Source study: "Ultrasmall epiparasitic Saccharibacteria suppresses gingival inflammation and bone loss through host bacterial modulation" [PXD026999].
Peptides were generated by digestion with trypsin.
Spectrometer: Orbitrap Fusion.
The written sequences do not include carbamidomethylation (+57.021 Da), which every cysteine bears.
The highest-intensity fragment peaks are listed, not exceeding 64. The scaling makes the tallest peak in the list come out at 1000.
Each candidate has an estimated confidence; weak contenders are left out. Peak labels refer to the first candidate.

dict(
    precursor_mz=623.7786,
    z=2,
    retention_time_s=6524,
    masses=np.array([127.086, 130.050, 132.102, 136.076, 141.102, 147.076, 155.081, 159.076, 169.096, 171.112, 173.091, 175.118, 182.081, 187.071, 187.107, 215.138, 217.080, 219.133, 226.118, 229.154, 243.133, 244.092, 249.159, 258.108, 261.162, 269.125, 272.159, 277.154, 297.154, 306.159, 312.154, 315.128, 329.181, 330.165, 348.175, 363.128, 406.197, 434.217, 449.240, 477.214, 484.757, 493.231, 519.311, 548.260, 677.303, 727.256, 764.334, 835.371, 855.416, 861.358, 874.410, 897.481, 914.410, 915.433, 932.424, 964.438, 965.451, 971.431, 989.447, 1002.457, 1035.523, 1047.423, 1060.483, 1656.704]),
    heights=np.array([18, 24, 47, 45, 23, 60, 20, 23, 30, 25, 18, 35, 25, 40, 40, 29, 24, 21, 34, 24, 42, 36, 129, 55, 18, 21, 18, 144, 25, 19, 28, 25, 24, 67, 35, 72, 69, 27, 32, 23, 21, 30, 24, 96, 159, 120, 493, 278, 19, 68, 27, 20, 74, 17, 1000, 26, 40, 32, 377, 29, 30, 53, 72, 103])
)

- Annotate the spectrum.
  175.118 -> y1 +R | 306.159 -> y2 +M | 434.217 -> y3 +Q | 548.260 -> y4 +N | 677.303 -> y5 +E | 764.334 -> y6 +S | 835.371 -> y7 +A | 932.424 -> y8 +P | 989.447 -> y9 +G | 1060.483 -> y10 +A | 187.071 -> b2 +AD | 258.108 -> b3 +A | 315.128 -> b4 +G | 914.410 -> y8-H2O | 971.431 -> y9-H2O | 159.076 -> a2 | 127.086 -> internal GP-CO | 141.102 -> internal PA-CO | 155.081 -> internal GP | 169.096 -> internal PA | 217.080 -> internal SE | 226.118 -> internal AGP | 244.092 -> internal EN | 297.154 -> internal AGPA

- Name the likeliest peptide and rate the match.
  ADAGPASENQMR [0.99]

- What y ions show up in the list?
  y1, y2, y3, y4, y5, y6, y7, y8, y9 and y10.

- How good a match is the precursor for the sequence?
  Expected m/z 623.7777; deviation +1.5 ppm.

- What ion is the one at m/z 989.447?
  m/z: 989.447 | Ion: y9 | Description: the last 9 residues (GPASENQMR), charge 1+

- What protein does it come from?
  ACP S-malonyltransferase (APY09_06880, A0A0V8RSX2), residues 2223 to 2234; it is shared, with other genes numbering 2.